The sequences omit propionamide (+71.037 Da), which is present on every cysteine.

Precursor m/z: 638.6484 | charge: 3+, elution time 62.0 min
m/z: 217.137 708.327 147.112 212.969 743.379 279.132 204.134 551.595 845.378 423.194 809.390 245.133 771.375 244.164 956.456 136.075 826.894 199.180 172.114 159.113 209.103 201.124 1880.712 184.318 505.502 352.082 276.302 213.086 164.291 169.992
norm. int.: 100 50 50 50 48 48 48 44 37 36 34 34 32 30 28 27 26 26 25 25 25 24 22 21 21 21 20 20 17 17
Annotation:
m/z 147.11: y1
m/z 204.13: y2
m/z 708.33: y6
m/z 845.38: y7
m/z 423.19: y7^2
m/z 771.38: y13^2
m/z 245.13: b2
m/z 809.39: b7
m/z 956.46: b8
m/z 826.89: y14-17^2
m/z 217.14: a2
m/z 209.10: HA internal
Peptide call: MIQHALDFIHNFNEGK
Confidence: 99%
Other contenders: none close
Modified residues: none
Chemical formula: C86H128N24O24S
Monoisotopic mass: 1912.9254 Da
Mass error: -1.1 ppm
Matched intensity: 50%
Bonds covered: 8 of 15
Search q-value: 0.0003
Protein match: Aspartoacylase (ASPA, P46446)
Precursor neutral mass: 1912.923 Da
Order taken from the database: M1-I2, H4-D7, N11-E14

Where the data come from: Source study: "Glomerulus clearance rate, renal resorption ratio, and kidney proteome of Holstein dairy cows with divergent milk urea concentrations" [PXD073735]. Sample: Bos taurus. Peptides were produced with trypsin as the protease. Instrument | Q Exactive HF.